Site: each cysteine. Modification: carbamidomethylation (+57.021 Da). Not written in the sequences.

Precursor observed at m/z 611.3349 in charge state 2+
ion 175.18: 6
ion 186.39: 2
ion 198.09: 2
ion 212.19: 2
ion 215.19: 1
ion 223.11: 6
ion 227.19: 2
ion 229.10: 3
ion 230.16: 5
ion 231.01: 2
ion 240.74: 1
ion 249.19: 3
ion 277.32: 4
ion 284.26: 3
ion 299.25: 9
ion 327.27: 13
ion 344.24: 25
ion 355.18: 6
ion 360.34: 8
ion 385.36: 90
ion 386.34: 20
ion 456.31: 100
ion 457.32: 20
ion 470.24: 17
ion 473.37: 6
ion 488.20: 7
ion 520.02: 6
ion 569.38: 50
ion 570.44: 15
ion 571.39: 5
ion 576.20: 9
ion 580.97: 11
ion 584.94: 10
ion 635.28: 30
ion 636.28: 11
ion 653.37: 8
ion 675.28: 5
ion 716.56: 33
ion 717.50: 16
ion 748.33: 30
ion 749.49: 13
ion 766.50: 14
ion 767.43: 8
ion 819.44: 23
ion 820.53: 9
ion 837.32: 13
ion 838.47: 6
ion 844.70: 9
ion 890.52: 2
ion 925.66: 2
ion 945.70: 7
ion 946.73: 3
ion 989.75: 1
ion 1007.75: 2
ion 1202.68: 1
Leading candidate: EFTQFLAPLR (0.99)
Modified residues: none
Calculated mass: 1220.6554 Da
Mass error: -0.1 ppm
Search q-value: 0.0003
Taxon: Mus musculus
Neutral mass: 1220.655 Da
Residues the ladder does not order: E1-F2, P8-L9
Peak assignments:
ion 175.18: 6 <y1>
ion 186.39: 2 <?>
ion 198.09: 2 <?>
ion 212.19: 2 <?>
ion 215.19: 1 <?>
ion 223.11: 6 <?>
ion 227.19: 2 <?>
ion 229.10: 3 <?>
ion 230.16: 5 <?>
ion 231.01: 2 <?>
ion 240.74: 1 <?>
ion 249.19: 3 <a2>
ion 277.32: 4 <b2>
ion 284.26: 3 <?>
ion 299.25: 9 <?>
ion 327.27: 13 <?>
ion 344.24: 25 <?>
ion 355.18: 6 <?>
ion 360.34: 8 <b3-18>
ion 385.36: 90 <y3>
ion 386.34: 20 <y3+i>
ion 456.31: 100 <y4>
ion 457.32: 20 <y4+i>
ion 470.24: 17 <?>
ion 473.37: 6 <y8^2>
ion 488.20: 7 <b4-18>
ion 520.02: 6 <?>
ion 569.38: 50 <y5>
ion 570.44: 15 <y5+i>
ion 571.39: 5 <?>
ion 576.20: 9 <?>
ion 580.97: 11 <?>
ion 584.94: 10 <?>
ion 635.28: 30 <b5-18>
ion 636.28: 11 <b5-18+i>
ion 653.37: 8 <b5>
ion 675.28: 5 <?>
ion 716.56: 33 <y6>
ion 717.50: 16 <y6+i>
ion 748.33: 30 <b6-18>
ion 749.49: 13 <?>
ion 766.50: 14 <b6>
ion 767.43: 8 <b6+i>
ion 819.44: 23 <b7-18>
ion 820.53: 9 <?>
ion 837.32: 13 <b7>
ion 838.47: 6 <b7+i>
ion 844.70: 9 <y7>
ion 890.52: 2 <?>
ion 925.66: 2 <?>
ion 945.70: 7 <y8>
ion 946.73: 3 <y8+i>
ion 989.75: 1 <?>
ion 1007.75: 2 <?>
ion 1202.68: 1 <?>

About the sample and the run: Sample origin: Mus musculus. Experimental condition: material: testis; treatment: anti-ASB1 immunoprecipitation; extract: immunoprecipitate, in-gel tryptic digest. The digesting enzyme was trypsin. Source instrument: LTQ Orbitrap Velos. The fragment scans are low resolution (about ±0.5 m/z).